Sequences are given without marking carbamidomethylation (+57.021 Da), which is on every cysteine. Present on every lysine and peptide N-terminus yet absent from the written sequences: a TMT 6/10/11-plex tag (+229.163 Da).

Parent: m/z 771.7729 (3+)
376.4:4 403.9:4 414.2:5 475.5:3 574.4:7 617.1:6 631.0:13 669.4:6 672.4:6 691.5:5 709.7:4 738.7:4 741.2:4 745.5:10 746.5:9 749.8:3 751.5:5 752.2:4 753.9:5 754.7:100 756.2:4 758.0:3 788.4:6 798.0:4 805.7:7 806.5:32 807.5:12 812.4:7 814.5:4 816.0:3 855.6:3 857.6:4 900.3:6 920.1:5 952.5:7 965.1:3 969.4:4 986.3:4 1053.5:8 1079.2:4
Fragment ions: 376.4: y1 +K, 475.5: y2 +V, 691.5: y4 +SE, 952.5: y6 +FN, 1053.5: y7 +T, 754.7: y11^2+, 986.3: y16^2+, 414.2: b2 +LA, 669.4: b5 +PGT, 806.5: b6 +H, 574.4: b9^2+ +PPF, 631.0: b10^2+ +I, 855.6: b14^2+, 920.1: b15^2+ +E, 745.5: y11-18^2+, 807.5: b6 iso1
Best candidate: LAPGTHPPFITFNSEVK
How sure: 99%
Calculated mass: 2312.2934 Da | Error: +1.5 ppm | Matched intensity: 67% | Cleavages seen: 11 of 16 | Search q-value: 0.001 | Measured neutral mass: 2312.297 Da

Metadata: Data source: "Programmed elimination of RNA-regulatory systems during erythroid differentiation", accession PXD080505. Species in the dataset: Homo sapiens and Mus musculus. Recorded for this sample: material: sorted blood reticulocytes; method: TMT multiplexed, SPS-MS3 with FAIMS; fraction: BPRP fraction 04. Enzyme: trypsin. Which fragmentation method? CID. Fragments were measured at unit resolution, so match them within 0.5 m/z.